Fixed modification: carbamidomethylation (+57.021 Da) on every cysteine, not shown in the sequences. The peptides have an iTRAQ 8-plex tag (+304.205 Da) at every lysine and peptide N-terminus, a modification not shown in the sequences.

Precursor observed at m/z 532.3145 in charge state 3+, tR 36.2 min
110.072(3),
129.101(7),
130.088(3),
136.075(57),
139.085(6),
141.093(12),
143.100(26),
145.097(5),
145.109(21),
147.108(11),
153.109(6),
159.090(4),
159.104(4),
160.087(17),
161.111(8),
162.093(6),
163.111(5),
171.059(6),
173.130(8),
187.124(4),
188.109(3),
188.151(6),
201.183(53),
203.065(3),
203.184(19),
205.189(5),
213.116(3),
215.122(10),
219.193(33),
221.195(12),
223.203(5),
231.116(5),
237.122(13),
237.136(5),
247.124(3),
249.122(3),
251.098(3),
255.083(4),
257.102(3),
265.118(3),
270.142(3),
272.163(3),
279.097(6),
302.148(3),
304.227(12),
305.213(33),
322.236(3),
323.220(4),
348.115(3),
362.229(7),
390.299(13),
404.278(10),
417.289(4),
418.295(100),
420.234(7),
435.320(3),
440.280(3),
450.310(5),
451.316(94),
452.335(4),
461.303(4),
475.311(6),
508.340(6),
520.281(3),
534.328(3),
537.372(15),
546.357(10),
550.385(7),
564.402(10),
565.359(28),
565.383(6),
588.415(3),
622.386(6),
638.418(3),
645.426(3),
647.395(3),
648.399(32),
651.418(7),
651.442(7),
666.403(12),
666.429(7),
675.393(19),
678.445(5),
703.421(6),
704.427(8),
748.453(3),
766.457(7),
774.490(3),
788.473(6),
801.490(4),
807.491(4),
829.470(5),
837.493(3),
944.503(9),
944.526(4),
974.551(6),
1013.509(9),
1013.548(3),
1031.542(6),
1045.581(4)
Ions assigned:
136.075,Imm-Y
203.065,DS internal
237.122,TY-28 internal
249.122,FT internal
265.118,TY internal
279.097,YD internal
305.213,whole tag
390.299,a1
418.295,b1
451.316,y1
537.372,a2
564.402,y2
565.359,b2
638.418,a3
648.399,b3-18
651.442,y3
666.403,b3
748.453,y4-18
766.457,y4
829.470,b4
944.503,b5
1013.509,b6-18
1013.548,y6-17
1031.542,b6
Potential peptides:
1. LFTYDSIK | firm
Calculated mass: 1593.9228 Da
Share of listed intensity explained: 46%
Backbone bonds with an ion: 7 of 7
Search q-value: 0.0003
Order not shown by the fragments: none

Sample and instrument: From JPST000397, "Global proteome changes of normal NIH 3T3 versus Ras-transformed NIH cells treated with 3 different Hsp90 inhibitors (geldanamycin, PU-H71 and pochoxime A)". The sample comes from Mus musculus. Experimental condition: material: cultured fibroblast cells; time: 24 h treatment; medium: DMEM with 10% fetal bovine serum; mixed in run: normal NIH-3T3 and Ras-transformed NIH-3T3 cells treated with vehicle (DMSO), geldanamycin, PU-H71 or pochoxime A. The peptides come from proteins digested with trypsin. Mass spectrometer used: TripleTOF 5600.